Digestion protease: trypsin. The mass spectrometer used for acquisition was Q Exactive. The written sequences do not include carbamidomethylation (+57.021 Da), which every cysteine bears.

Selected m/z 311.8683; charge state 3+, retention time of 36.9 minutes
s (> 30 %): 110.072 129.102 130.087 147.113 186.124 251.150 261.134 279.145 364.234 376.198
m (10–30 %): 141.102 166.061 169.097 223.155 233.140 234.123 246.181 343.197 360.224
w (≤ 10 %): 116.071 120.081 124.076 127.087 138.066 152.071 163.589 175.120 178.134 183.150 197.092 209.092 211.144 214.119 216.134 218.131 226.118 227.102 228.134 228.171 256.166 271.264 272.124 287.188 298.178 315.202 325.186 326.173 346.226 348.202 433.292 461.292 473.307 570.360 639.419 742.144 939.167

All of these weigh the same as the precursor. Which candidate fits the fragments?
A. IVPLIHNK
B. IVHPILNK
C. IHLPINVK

C (IHLPINVK).

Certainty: 99%
Matched peaks:
110.07  Imm-H
129.10  y(1)-H2O
130.09  y(1)-NH3
147.11  y(1)
183.15  int(LP-CO)
186.12  int(NV-CO)
211.14  int(LP)
214.12  int(NV)
223.16  a(2)
228.13  int(IN)
228.17  y(2)-H2O
233.14  b(2)-H2O
246.18  y(2)
251.15  b(2)
325.19  int(PIN)
343.20  y(3)-NH3
346.23  b(3)-H2O
348.20  int(HLP)
360.22  y(3)
364.23  b(3)
433.29  a(4)
461.29  b(4)
473.31  y(4)
570.36  y(5)